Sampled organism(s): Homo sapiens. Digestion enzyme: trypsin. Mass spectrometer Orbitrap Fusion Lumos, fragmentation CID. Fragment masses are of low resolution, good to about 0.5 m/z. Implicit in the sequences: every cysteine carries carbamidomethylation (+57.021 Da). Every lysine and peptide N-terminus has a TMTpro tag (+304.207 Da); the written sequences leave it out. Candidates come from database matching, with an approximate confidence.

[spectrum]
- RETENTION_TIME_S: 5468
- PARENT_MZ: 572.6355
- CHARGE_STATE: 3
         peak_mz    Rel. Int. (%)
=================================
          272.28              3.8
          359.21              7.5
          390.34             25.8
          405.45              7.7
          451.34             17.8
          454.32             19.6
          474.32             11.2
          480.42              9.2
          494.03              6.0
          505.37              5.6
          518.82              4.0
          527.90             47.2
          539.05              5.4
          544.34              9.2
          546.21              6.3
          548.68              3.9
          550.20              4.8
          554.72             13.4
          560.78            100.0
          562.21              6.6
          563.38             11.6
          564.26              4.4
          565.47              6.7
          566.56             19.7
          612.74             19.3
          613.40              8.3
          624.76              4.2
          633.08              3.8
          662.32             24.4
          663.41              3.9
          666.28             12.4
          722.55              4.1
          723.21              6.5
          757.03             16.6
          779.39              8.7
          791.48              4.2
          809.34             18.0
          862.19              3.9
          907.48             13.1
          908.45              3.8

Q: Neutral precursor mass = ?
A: Neutral mass: 1714.885 Da; formula: (m/z − 1.00728) × 3.

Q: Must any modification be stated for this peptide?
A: No, none.

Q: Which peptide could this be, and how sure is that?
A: VFDLQFSTDSPR
Confidence: 99%
Competing matches: none

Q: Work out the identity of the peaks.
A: 272.28 -> y2, 359.21 -> y3, 390.34 -> b4++, 405.45 -> y7++, 454.32 -> b5++, 474.32 -> y4, 518.82 -> b6-H2O++, 527.90 -> b6++, 566.56 -> prec-H2O+++, 612.74 -> b8-H2O++, 662.32 -> y6, 663.41 -> y6 13C, 666.28 -> b3, 779.39 -> b4, 809.34 -> y7, 907.48 -> b5, 908.45 -> b5 13C

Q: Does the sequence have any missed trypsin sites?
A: Zero.

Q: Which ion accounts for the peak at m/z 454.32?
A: The identity of the m/z 454.32 peak is b5++: the first 5 residues (VFDLQ), charge 2+.

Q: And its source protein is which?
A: Condensin complex subunit 2 (NCAPH, Q15003), residues 72 to 83.